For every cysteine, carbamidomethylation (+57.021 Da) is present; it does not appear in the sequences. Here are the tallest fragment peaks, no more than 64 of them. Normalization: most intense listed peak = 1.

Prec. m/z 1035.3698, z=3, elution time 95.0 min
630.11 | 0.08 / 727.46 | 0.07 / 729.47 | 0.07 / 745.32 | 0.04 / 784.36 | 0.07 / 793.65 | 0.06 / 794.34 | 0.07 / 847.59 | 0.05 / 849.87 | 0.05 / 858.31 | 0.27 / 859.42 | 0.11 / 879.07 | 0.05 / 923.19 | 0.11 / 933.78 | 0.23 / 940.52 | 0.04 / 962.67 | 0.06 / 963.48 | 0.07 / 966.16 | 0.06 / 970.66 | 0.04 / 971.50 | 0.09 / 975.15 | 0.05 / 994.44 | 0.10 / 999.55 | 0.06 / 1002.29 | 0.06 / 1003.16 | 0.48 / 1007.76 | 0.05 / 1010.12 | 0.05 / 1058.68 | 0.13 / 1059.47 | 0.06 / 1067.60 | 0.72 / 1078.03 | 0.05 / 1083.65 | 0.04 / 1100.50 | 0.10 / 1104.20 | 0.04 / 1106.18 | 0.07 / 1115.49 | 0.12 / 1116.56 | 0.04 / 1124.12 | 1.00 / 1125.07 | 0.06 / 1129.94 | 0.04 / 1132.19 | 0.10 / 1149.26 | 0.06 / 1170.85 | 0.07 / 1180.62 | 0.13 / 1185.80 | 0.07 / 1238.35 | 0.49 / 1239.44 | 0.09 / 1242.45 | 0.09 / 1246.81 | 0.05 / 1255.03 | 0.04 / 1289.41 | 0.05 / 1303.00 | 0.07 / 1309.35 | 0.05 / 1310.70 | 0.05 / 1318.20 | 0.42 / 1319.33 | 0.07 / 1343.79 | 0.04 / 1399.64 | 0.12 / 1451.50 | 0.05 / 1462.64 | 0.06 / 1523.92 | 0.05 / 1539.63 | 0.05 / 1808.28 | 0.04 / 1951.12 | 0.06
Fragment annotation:
ion	m/z
y12++	729.47
y15++ +EEE	923.19
y16++ +C	1003.16
y17++ +E	1067.60
y18++ +L	1124.12
y19++ +I	1180.62
y20++ +D	1238.35
y21++ +C	1318.20
y22++ +Y	1399.64
y22+++	933.78
b4	630.11
b5 +D	745.32
b7 +IL	971.50
b8 +E	1100.50
b19++	1255.03
y17-H2O++	1058.68
b9-H2O	1242.45
b20-H2O++	1303.00
b6 or y14++	858.31
Sequences that fit:
* (fo)-YDYCDILECEEECMHCSGENYDGK (speculative)

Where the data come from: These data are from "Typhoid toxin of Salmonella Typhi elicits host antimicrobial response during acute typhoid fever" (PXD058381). Source organism: Homo sapiens. Sample conditions: material: blood plasma, immunodepleted of 14 abundant proteins. Digested with trypsin. Data were collected with CID fragmentation on LTQ Orbitrap Elite. Low-resolution MS/MS; allow 0.5 m/z on fragment masses.